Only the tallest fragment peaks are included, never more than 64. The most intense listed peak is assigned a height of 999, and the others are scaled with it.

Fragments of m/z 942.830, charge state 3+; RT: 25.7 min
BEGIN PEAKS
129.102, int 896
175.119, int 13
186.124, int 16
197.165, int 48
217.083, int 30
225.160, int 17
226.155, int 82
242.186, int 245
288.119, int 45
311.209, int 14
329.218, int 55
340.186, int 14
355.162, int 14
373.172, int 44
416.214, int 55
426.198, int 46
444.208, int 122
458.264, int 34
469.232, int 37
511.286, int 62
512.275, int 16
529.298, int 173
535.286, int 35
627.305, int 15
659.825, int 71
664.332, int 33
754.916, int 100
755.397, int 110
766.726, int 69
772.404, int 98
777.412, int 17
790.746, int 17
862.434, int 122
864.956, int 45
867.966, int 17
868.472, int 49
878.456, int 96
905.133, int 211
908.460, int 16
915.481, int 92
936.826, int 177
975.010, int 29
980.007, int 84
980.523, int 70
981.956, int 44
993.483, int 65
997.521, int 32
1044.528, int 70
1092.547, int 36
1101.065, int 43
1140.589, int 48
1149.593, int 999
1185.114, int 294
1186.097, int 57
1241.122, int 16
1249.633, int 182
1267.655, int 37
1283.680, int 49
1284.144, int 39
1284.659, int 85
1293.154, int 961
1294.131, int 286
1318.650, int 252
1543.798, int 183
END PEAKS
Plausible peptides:
- LKSEAPLEETGKPKPEVDTLETSATR, probability 99%
Modifications: none
Elemental formula: C121H204N32O45
Matched intensity: 74%
Cleavages seen: 19 of 25
Neutral mass: 2825.468 Da
Fragment assignments: y1 (175.119), y5 (535.286), y6 (664.332), y7 (777.412), y8 (878.456), y9 (993.483), y10 (1092.547), y12 (1318.650), y12++ (659.825), y14 (1543.798), y14++ (772.404), y16++ (864.956), y17++ (915.481), y18++ (980.007), y19++ (1044.528), y20++ (1101.065), y21++ (1149.593), y22++ (1185.114), y23++ (1249.633), y24++ (1293.154), y24+++ (862.434), y25+++ (905.133), b2 (242.186), b3 (329.218), b4 (458.264), b5 (529.298), b8 (868.472), b9 (997.521), b12 (1283.680), b14++ (754.916), b16++ (867.966), b18++ (975.010), y21-H2O++ (1140.589), y23-NH3++ (1241.122), y24-H2O++ (1284.144), b2-NH3 (225.160), b3-H2O (311.209), b5-H2O (511.286), b5-NH3 (512.275), b24-NH3++ (1267.655), precursor-H2O+++ (936.826), int(GK) (186.124), int(SE) (217.083), int(KP) (226.155), int(SEA) (288.119), int(PLE) (340.186), int(KSEA) (416.214), int(PLEE) (469.232)

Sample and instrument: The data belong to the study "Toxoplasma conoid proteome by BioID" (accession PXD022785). The sample material stems from Toxoplasma gondii RH. Recorded for this sample: strain: RH Δku80 TATi; material: tachyzoites; treatment: biotin; dose: 150 µM; time: 24 h; medium: ED1 medium in human foreskin fibroblasts; extract: streptavidin pulldown. Proteins were proteolysed with trypsin. MS instrument: Q Exactive.